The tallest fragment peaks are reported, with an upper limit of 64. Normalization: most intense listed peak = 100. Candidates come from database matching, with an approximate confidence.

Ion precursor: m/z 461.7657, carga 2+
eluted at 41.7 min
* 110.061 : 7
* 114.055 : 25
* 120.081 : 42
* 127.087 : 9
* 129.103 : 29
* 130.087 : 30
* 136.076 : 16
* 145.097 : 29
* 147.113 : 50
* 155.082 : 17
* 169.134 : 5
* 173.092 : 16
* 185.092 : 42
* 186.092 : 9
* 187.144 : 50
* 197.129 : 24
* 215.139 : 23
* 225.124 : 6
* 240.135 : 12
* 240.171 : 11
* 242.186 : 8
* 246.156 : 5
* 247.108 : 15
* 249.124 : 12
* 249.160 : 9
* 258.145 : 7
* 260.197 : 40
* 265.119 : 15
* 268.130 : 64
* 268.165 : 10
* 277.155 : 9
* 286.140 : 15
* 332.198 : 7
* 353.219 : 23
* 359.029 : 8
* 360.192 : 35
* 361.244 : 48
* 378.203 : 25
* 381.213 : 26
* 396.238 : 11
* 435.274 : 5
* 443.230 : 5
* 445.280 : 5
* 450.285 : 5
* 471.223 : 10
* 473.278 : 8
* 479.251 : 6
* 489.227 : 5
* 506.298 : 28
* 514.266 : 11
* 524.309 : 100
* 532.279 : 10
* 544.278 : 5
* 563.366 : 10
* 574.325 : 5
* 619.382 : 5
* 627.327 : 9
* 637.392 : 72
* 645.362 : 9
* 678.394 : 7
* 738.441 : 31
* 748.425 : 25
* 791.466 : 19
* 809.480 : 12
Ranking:
* (+42.01)-AATLYTIK (confident, 99%)
Elemental formula: C43H71N9O13 | Source protein: Purine nucleoside phosphorylase LACC1 (LACC1, Q8IV20) | Precursor neutral mass: 921.517 Da | Order taken from the database: none
Identified fragments:
b1: 114.06
y1-H2O: 129.10
y1-NH3: 130.09
imm Y: 136.08
internal-AT-CO: 145.10
y1: 147.11
internal-AT-H2O: 155.08
internal-AT: 173.09
b2: 185.09
internal-TL-CO: 187.14
internal-TL-H2O: 197.13
internal-TL: 215.14
y2-H2O: 242.19
internal-YT-H2O: 247.11
internal-LY-CO: 249.16
a3: 258.15
y2: 260.20
internal-YT: 265.12
b3-H2O: 268.13
internal-LY: 277.16
b3: 286.14
internal-TLY-H2O: 360.19
y3: 361.24
internal-TLY: 378.20
b4-H2O: 381.21
y7-H2O++: 396.24
internal-TLYT: 479.25
y4-H2O: 506.30
y4: 524.31
b5-H2O: 544.28
y5-H2O: 619.38
y5: 637.39
y6: 738.44
y7-H2O: 791.47
y7: 809.48

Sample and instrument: Organism(s): Homo sapiens. Fragmentation mode: HCD.